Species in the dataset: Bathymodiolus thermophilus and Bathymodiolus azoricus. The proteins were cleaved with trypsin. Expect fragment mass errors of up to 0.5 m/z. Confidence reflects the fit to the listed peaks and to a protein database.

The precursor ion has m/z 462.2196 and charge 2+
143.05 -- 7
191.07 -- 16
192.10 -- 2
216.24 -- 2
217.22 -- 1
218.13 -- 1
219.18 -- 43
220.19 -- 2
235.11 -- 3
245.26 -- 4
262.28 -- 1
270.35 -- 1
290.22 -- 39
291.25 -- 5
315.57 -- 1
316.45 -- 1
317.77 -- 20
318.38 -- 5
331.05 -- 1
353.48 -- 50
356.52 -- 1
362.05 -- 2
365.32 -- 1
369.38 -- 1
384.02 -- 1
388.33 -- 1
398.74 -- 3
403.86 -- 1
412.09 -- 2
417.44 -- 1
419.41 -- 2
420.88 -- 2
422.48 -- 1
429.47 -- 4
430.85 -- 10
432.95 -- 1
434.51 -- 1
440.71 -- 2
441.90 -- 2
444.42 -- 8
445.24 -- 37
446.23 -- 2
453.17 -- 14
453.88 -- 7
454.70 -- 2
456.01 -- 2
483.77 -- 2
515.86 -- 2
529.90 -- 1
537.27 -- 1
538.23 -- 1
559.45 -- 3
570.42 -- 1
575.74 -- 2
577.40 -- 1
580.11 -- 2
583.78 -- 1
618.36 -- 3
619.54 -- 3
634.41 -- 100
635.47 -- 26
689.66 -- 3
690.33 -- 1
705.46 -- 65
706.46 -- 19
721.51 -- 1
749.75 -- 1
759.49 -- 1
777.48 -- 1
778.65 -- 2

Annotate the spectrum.
634.41 = y6, 317.77 = y6^2+, 705.46 = y7 +A, 353.48 = y7^2+, 219.18 = b2 +SM, 290.22 = b3 +A, 559.45 = b6 +PAT, 191.07 = a2, 453.17 = precursor-H2O^2+, 635.47 = y6 13C

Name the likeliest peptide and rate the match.
SMAPATM(ox)AK
Match confidence: 98%

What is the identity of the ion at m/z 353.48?
The signal at m/z 353.48 corresponds to y7^2+, namely the last 7 residues (APATMAK), charge 2+.

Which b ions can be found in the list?
b2, b3 and b6.

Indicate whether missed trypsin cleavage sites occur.
Zero.